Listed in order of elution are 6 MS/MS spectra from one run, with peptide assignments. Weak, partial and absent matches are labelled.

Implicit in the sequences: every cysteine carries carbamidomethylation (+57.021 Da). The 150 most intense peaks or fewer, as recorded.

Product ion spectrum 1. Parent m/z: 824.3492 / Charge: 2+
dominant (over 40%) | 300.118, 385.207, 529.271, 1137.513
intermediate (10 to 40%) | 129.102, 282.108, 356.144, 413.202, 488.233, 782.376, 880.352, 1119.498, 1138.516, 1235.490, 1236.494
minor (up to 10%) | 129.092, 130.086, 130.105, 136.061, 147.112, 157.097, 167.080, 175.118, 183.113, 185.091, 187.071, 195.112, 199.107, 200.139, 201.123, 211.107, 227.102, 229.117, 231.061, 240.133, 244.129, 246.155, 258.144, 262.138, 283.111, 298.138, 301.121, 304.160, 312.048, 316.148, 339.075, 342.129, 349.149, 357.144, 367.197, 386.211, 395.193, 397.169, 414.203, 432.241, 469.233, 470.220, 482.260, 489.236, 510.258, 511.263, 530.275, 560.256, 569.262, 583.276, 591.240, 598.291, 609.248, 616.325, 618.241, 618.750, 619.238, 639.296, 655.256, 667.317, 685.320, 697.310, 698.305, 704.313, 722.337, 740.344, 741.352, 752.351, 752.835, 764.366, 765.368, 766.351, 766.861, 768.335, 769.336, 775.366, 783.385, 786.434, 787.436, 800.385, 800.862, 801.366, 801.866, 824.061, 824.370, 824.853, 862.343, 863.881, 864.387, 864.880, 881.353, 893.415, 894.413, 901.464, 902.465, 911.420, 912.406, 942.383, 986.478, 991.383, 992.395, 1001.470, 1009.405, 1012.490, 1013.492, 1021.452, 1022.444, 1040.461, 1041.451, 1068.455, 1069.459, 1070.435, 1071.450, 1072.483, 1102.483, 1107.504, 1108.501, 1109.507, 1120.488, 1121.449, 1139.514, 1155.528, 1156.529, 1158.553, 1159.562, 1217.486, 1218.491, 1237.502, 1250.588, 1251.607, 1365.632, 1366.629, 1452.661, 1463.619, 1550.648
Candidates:
1. PSDLPEEPSS(ph)PQER 90%
2. PSDLPEEPS(ph)SPQER 10%
The site of the modification is ambiguous.
Fragment matches (top candidate): [(157.10, "a2"), (167.08, "b2-H2O"), (175.12, "y1"), (185.09, "b2"), (199.11, "internal-PE-CO"), (201.12, "internal-DL-CO"), (227.10, "internal-PE"), (229.12, "internal-DL"), (282.11, "b3-H2O"), (283.11, "b3-H2O M+1"), (298.14, "internal-SDL-H2O"), (300.12, "b3"), (301.12, "b3 M+1"), (304.16, "y2"), (316.15, "internal-SDL"), (356.14, "internal-PEE"), (385.21, "a4"), (386.21, "a4 M+1"), (395.19, "b4-H2O"), (413.20, "b4"), (414.20, "b4 M+1"), (482.26, "a5"), (510.26, "b5"), (511.26, "y4-H2O"), (529.27, "y4"), (530.28, "y4 M+1"), (569.26, "y10-H3PO4^2"), (598.29, "y5-H3PO4"), (609.25, "y10-H2O^2"), (639.30, "b6"), (685.32, "y6-H3PO4"), (740.34, "a7"), (741.35, "a7 M+1"), (768.34, "b7"), (769.34, "b7 M+1"), (775.37, "p-H3PO4^2"), (782.38, "y7-H3PO4"), (783.39, "y7-H3PO4 M+1"), (862.34, "y7-H2O"), (880.35, "y7"), (881.35, "y7 M+1"), (911.42, "y8-H3PO4"), (991.38, "y8-H2O"), (1009.41, "y8"), (1021.45, "b10-H3PO4"), (1040.46, "y9-H3PO4"), (1137.51, "y10-H3PO4"), (1138.52, "y10-H3PO4 M+1"), (1139.51, "y10-H3PO4 M+2"), (1217.49, "y10-H2O"), (1218.49, "y10-H2O M+1"), (1235.49, "y10"), (1236.49, "y10 M+1"), (1237.50, "y10 M+2"), (1250.59, "y11-H3PO4"), (1365.63, "y12-H3PO4"), (1366.63, "y12-H3PO4 M+1"), (1452.66, "y13-H3PO4"), (1550.65, "y13")]

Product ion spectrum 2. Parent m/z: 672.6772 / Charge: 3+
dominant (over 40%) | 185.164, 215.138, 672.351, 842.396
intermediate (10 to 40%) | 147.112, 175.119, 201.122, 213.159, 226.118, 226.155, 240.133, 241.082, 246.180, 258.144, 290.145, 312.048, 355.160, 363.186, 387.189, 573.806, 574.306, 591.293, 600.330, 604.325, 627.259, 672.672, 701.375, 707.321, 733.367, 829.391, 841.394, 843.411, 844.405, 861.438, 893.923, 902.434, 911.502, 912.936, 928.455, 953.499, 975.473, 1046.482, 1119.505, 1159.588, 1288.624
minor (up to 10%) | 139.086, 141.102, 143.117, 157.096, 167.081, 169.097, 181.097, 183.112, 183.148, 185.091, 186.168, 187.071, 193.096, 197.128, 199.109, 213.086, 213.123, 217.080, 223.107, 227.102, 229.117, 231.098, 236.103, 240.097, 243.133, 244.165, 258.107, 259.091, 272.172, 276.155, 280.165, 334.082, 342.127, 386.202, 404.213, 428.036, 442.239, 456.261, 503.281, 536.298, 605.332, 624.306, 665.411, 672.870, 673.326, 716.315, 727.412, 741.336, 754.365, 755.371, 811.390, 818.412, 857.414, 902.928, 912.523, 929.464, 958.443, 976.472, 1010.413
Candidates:
1. VLEEEKEAINQETVQQ(deam)K 95%
Fragment matches: [(147.11, "y1"), (185.16, "a2"), (186.17, "a2 M+1"), (213.16, "b2"), (258.14, "y2-H2O"), (276.16, "y2"), (386.20, "y3-H2O"), (387.19, "y3-NH3"), (404.21, "y3"), (503.28, "y4"), (604.33, "y5"), (605.33, "y5 M+1"), (672.67, "p^3"), (733.37, "y6"), (829.39, "y14-NH3^2"), (843.41, "y7-H2O"), (857.41, "b7"), (861.44, "y7"), (893.92, "y15-NH3^2"), (902.43, "y15^2"), (902.93, "y15^2 M+1"), (928.46, "b8"), (929.46, "b8 M+1"), (958.44, "y8-NH3"), (975.47, "y8"), (976.47, "y8 M+1"), (1159.59, "y10"), (1288.62, "y11")]

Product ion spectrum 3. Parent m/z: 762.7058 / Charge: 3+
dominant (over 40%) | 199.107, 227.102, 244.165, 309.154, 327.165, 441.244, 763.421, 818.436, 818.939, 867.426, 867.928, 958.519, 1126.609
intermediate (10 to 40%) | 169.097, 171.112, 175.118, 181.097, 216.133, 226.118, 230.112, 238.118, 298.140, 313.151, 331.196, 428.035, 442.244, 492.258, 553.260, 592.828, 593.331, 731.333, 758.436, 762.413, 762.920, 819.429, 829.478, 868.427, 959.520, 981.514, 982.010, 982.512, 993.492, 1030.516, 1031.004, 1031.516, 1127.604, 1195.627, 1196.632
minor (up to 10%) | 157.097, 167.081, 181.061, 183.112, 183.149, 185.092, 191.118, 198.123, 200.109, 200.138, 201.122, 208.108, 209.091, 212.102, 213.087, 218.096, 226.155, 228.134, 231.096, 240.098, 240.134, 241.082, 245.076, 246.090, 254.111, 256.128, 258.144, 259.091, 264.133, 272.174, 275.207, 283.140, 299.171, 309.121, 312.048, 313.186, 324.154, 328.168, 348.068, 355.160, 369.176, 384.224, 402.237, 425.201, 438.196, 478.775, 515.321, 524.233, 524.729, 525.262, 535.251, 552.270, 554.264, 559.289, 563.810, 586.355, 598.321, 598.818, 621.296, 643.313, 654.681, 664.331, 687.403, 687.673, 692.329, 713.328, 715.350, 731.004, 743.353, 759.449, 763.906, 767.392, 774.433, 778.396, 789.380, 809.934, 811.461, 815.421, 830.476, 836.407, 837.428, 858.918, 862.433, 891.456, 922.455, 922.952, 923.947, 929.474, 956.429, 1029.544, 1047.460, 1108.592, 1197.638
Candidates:
1. PEPTQPGASKS(ph)PAEAATALASPK 95%
Fragment matches: [(157.10, "y3-H2O^2"), (167.08, "internal-SP-H2O"), (169.10, "internal-PA"), (185.09, "internal-SP"), (198.12, "internal-QP-CO"), (199.11, "a2"), (200.11, "a2 M+1"), (209.09, "b2-H2O"), (212.10, "internal-TQ-H2O"), (216.13, "internal-SK"), (226.12, "internal-QP"), (226.16, "y2-H2O"), (227.10, "b2"), (230.11, "internal-TQ"), (238.12, "internal-ASP-H2O"), (244.17, "y2"), (256.13, "internal-ASP"), (283.14, "internal-QPG"), (298.14, "internal-PAE"), (309.15, "internal-PTQ-H2O"), (313.15, "internal-PGAS"), (313.19, "y3-H2O"), (324.15, "b3"), (327.17, "internal-PTQ"), (328.17, "internal-PTQ M+1"), (331.20, "y3"), (369.18, "internal-PAEA"), (384.22, "y4-H2O"), (402.24, "y4"), (425.20, "b4"), (441.24, "internal-PGASK"), (442.24, "internal-PGASK M+1"), (515.32, "y5"), (525.26, "a5"), (535.25, "b5-H2O"), (553.26, "b5"), (554.26, "b5 M+1"), (563.81, "y12^2"), (586.36, "y6"), (598.32, "y13-H3PO4^2"), (598.82, "y13-H3PO4^2 M+1"), (687.40, "y7"), (758.44, "y8"), (811.46, "y9-H2O"), (818.44, "y18-H3PO4^2"), (818.94, "y18-H3PO4^2 M+1"), (829.48, "y9"), (830.48, "y9 M+1"), (858.92, "y18-NH3^2"), (867.43, "y18^2"), (867.93, "y18^2 M+1"), (868.43, "y18^2 M+2"), (922.46, "y19-H2O^2"), (922.95, "y19-NH3^2"), (929.47, "b20-H3PO4^2"), (958.52, "y10"), (959.52, "y10 M+1"), (981.51, "y21-H3PO4^2"), (982.01, "y21-H3PO4^2 M+1"), (982.51, "y21-H3PO4^2 M+2"), (993.49, "b10"), (1029.54, "y11"), (1030.52, "y21^2"), (1108.59, "y12-H2O"), (1126.61, "y12"), (1127.60, "y12 M+1"), (1195.63, "y13-H3PO4"), (1196.63, "y13-H3PO4 M+1"), (1197.64, "y13-H3PO4 M+2")]

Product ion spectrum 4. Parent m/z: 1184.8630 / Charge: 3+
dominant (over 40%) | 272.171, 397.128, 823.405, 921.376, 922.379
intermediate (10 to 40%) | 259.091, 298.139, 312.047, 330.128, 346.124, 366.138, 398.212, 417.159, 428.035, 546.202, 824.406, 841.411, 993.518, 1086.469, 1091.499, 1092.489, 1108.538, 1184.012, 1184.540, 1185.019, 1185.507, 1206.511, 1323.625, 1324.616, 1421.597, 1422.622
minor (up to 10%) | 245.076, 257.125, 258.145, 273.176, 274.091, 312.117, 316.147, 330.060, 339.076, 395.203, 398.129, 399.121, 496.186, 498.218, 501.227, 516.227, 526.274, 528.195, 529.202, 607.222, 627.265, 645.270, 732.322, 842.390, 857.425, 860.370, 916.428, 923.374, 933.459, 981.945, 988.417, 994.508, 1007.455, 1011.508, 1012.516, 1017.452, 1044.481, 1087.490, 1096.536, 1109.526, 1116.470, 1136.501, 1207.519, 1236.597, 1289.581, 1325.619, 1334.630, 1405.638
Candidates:
1. VSEEAESQQQWDTAKGEQVSQN(deam)GLPAEQGS(ph)PR isolated at M+1 90%
Fragment matches: [(257.13, "internal-QQ"), (259.09, "internal-EE"), (272.17, "y2"), (273.18, "y2 M+1"), (298.14, "b3-H2O"), (312.12, "internal-EEA-H2O"), (316.15, "b3"), (330.13, "internal-EEA"), (346.12, "internal-SEE"), (398.21, "y4-H3PO4"), (417.16, "internal-SEEA"), (496.19, "y4"), (498.22, "b5-H2O"), (516.23, "b5"), (526.27, "y5-H3PO4"), (607.22, "y5-NH3"), (627.27, "b6-H2O"), (645.27, "b6"), (823.41, "y8-H3PO4"), (824.41, "y8-H3PO4 M+1"), (860.37, "b8"), (921.38, "y8"), (922.38, "y8 M+1"), (923.37, "y8 M+2"), (981.95, "y18^2"), (988.42, "b9"), (993.52, "y10-H3PO4"), (1007.46, "b18-H2O^2"), (1017.45, "y19^2"), (1091.50, "y10"), (1108.54, "y11-H3PO4"), (1116.47, "b10"), (1206.51, "y11"), (1207.52, "y11 M+1"), (1236.60, "y12-H3PO4"), (1323.63, "y13-H3PO4"), (1421.60, "y13")]

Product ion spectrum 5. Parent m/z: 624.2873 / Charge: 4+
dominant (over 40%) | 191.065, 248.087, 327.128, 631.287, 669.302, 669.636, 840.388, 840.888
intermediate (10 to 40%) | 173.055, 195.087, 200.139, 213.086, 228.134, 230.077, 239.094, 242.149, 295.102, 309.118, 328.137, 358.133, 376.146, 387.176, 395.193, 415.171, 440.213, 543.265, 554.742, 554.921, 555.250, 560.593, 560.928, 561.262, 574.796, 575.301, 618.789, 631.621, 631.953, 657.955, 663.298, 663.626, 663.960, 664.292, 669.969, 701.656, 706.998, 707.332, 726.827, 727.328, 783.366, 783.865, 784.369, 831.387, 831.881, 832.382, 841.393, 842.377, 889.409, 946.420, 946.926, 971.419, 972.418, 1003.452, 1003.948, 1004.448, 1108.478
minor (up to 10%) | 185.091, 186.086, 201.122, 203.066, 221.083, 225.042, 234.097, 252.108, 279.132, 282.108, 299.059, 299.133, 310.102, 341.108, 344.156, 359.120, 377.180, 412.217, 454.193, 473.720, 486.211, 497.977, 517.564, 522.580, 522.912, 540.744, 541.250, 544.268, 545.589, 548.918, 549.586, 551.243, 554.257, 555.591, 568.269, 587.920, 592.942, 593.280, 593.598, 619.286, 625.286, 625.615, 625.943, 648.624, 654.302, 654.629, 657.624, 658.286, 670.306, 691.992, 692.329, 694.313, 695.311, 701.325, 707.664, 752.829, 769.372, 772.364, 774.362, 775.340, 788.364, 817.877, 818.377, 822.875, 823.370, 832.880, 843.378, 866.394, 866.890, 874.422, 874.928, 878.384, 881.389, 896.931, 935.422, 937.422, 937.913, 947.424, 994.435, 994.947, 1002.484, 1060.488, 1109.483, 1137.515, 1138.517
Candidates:
1. HGGYKPSDEHKTDLNPDNLQGGD 99%
Fragment matches: [(173.06, "y2-H2O"), (185.09, "internal-PS"), (186.09, "internal-QG"), (191.07, "y2"), (195.09, "b2"), (200.14, "internal-LN-CO"), (203.07, "internal-SD"), (213.09, "internal-PD"), (228.13, "internal-LN"), (230.08, "y3-H2O"), (234.10, "b3-H2O"), (242.15, "internal-LQ"), (248.09, "y3"), (252.11, "b3"), (327.13, "internal-NPD"), (358.13, "y4-H2O"), (359.12, "y4-NH3"), (376.15, "y4"), (387.18, "a4"), (415.17, "b4"), (440.21, "internal-DLNP"), (486.21, "b9^2"), (522.58, "b14^3"), (522.91, "b14^3 M+1"), (543.27, "b5"), (544.27, "b5 M+1"), (554.74, "b10^2"), (560.59, "b15^3"), (560.93, "b15^3 M+1"), (561.26, "b15^3 M+2"), (568.27, "internal-PDNLQ"), (592.94, "b16^3"), (593.28, "b16^3 M+1"), (618.79, "b11^2"), (619.29, "b11^2 M+1"), (631.29, "b17^3"), (631.62, "b17^3 M+1"), (631.95, "b17^3 M+2"), (694.31, "internal-PSDEHK"), (695.31, "internal-PSDEHK M+1"), (707.00, "b19^3"), (707.33, "b19^3 M+1"), (707.66, "b19^3 M+2"), (726.83, "b13^2"), (727.33, "b13^2 M+1"), (774.36, "b14-H2O^2"), (783.37, "b14^2"), (783.87, "b14^2 M+1"), (784.37, "b14^2 M+2"), (817.88, "y15-H2O^2"), (818.38, "y15-H2O^2 M+1"), (831.39, "b15-H2O^2"), (831.88, "b15-NH3^2"), (832.38, "b15-NH3^2 M+1"), (832.88, "b15-NH3^2 M+2"), (840.39, "b15^2"), (840.89, "b15^2 M+1"), (841.39, "b15^2 M+2"), (842.38, "b8"), (843.38, "b8 M+1"), (937.42, "b17-H2O^2"), (946.42, "b17^2"), (946.93, "b17^2 M+1"), (947.42, "b17^2 M+2"), (971.42, "b9"), (972.42, "b9 M+1"), (994.44, "b18-H2O^2"), (1003.45, "b18^2"), (1003.95, "b18^2 M+1"), (1004.45, "b18^2 M+2"), (1108.48, "b10"), (1109.48, "b10 M+1")]

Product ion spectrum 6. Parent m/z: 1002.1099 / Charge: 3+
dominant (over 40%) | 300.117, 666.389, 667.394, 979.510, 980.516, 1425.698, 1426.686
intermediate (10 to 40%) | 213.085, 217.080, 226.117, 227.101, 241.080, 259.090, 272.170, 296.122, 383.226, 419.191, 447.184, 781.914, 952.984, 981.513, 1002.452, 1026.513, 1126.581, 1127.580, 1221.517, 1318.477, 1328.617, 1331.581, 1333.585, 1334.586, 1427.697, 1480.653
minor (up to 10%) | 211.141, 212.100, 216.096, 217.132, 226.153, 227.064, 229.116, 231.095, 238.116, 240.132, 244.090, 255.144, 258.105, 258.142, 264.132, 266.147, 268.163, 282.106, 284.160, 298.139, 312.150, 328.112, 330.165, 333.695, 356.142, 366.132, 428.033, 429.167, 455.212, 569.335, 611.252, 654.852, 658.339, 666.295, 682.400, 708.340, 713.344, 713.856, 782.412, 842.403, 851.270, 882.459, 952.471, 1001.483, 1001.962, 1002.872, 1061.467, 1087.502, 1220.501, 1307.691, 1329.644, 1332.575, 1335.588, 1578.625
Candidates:
1. KTS(ph)FDQDSDVDIFPSDFPSEPPSLPR isolated at M+1 35%
2. KTSFDQDS(ph)DVDIFPSDFPSEPPSLPR isolated at M+1 30%
3. KT(ph)SFDQDSDVDIFPSDFPSEPPSLPR isolated at M+1 20%
The site of the modification is ambiguous.
Fragment matches (top candidate): [(211.14, "internal-LP"), (216.10, "internal-DQ-CO"), (217.08, "internal-SE"), (227.10, "internal-EP"), (229.12, "internal-DI"), (244.09, "internal-DQ"), (255.14, "y2-NH3"), (272.17, "y2"), (282.11, "internal-PSD-H2O"), (300.12, "internal-PSD"), (333.70, "y6^2"), (447.18, "internal-FPSD"), (569.34, "y5"), (666.39, "y6"), (667.39, "y6 M+1"), (713.34, "y13^2"), (882.46, "y8"), (979.51, "y9"), (980.52, "y9 M+1"), (981.51, "y9 M+2"), (1126.58, "y10"), (1127.58, "y10 M+1"), (1220.50, "b11-H3PO4"), (1318.48, "b11"), (1328.62, "y12"), (1333.59, "b12-H3PO4"), (1334.59, "b12-H3PO4 M+1"), (1335.59, "b12-H3PO4 M+2"), (1425.70, "y13"), (1480.65, "b13-H3PO4"), (1578.63, "b13")]

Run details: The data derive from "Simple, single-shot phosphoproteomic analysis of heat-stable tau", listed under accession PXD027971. Species in the dataset: Macaca mulatta and Rattus norvegicus. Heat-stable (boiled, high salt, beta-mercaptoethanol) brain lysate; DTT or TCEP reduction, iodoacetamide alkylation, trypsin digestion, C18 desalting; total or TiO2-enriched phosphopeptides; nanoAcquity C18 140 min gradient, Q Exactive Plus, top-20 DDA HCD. Recorded for this sample: material: dorsolateral prefrontal cortex; time: 7 years of age; age group: young; extract: heat-stable fraction, TiO2 phosphopeptide enrichment. Proteins were cut into peptides with trypsin.